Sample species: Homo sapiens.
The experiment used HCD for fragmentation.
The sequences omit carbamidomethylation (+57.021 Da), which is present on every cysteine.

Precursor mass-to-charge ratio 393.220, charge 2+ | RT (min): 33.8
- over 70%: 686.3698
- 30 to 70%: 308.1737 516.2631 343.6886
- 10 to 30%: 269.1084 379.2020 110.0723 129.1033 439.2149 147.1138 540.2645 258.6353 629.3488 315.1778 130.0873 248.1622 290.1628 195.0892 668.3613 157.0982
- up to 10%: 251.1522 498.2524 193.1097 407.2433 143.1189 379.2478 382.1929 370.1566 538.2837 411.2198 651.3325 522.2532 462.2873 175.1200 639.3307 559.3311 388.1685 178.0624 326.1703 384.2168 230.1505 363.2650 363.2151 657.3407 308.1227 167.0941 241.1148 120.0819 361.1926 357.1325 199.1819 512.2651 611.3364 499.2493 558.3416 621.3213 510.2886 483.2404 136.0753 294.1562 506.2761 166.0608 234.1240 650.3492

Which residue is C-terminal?
K, that is, lysine.

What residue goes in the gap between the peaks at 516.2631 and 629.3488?
Delta = 113.0857; match: leucine or isoleucine (L/I) (residue mass 113.0841).

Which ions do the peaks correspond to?
y1 at 147.1138; y2 at 248.1622; y3 at 379.2020; y4 at 516.2631; y4^2 at 258.6353; y5 at 629.3488; y5^2 at 315.1778; y6 at 686.3698; y6^2 at 343.6886; b2 at 157.0982; b4 at 407.2433; b5 at 538.2837; b6 at 639.3307; y1-NH3 at 130.0873; y2-H2O at 230.1505; y3-H2O at 361.1926; y4-H2O at 498.2524; y5-H2O at 611.3364; y6-H2O at 668.3613; b6-H2O at 621.3213; a2 at 129.1033; a4 at 379.2478; a5 at 510.2886; precursor-H2O^2 at 384.2168; internal-HM-CO at 241.1148; internal-LH at 251.1522; internal-HM at 269.1084; internal-GLH at 308.1737; internal-HMT at 370.1566; internal-LHM at 382.1929; internal-GLHM at 439.2149; internal-LHMT at 483.2404; immonium H at 110.0723

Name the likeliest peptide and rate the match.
{"VGLHMTK": 0.90}

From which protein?
Spliceosome associated factor 3, U4/U6 recycling protein (SART3, Q15020), residues 217 to 223.

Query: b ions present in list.
b2, b4, b5 and b6.

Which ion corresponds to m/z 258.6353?
The ion y4^2 accounts for m/z 258.6353: the last 4 residues (HMTK), charge 2+.

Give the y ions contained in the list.
y1, y2, y3, y4, y5 and y6.